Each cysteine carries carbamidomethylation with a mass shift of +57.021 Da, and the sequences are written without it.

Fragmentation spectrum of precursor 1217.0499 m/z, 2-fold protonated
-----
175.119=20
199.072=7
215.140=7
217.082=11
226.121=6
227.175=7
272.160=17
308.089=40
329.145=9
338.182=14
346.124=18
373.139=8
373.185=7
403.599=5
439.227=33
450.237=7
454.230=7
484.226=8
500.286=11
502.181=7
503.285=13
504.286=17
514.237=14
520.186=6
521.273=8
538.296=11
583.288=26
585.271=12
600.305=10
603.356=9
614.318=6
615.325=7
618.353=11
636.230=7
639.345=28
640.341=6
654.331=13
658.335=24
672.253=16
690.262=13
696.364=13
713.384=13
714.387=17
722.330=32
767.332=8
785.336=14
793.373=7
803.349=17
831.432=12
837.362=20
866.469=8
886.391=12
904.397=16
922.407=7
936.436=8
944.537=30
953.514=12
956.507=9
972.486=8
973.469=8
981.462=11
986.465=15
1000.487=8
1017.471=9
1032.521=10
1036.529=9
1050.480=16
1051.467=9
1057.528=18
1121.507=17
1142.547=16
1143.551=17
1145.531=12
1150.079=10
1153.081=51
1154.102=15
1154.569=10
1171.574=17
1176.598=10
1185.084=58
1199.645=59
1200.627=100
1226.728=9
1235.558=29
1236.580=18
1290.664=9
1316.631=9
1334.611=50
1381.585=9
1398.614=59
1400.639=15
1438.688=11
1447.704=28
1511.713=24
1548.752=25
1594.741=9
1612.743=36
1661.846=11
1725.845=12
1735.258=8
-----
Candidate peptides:
1. TDESSSTLTIYNANVDHAGM[+15.9949]YK | 99%
Molecular formula: C102H157N27O40S
Theoretical neutral mass: 2432.0802 Da
Error: +2.1 ppm
Explained intensity: 35%
Backbone bonds with an ion: 15 of 21
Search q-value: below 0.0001
From protein: Neural cell adhesion molecule 1a isoform X1 (ncam1a, A0AB32TEP5)
Location: 72-93
Observed mass: 2432.085 Da
Labelled peaks:
- y4, 514.237
- y5 +A, 585.271
- y6 +H, 722.330
- y7 +D, 837.362
- y8 +V, 936.436
- y9 +N, 1050.480
- y10 +A, 1121.507
- y11 +N, 1235.558
- y12 +Y, 1398.614
- y13 +I, 1511.713
- y14 +T, 1612.743
- y15 +L, 1725.845
- b2 +TD, 217.082
- b3 +E, 346.124
- b5 +SS, 520.186
- b9, 922.407
- y4-CH4SO, 450.237
- y5-CH4SO, 521.273
- y6-CH4SO, 658.335
- y12-CH4SO, 1334.611
- y12-NH3, 1381.585
- y13-CH4SO, 1447.704
- y14-CH4SO, 1548.752
- y14-H2O, 1594.741
- y15-CH4SO, 1661.846
- b2-H2O, 199.072
- b5-H2O, 502.181
- b7-H2O, 690.262
- b8-H2O, 803.349
- b9-H2O, 904.397
- b10-H2O, 1017.471
- internal NVD, 329.145

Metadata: Sample from Danio rerio. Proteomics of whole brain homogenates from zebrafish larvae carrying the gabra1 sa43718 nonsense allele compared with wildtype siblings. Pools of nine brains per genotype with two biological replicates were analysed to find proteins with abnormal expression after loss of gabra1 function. The sample: material: whole brain homogenate. Enzyme used for proteolysis: trypsin. MS instrument: Q Exactive.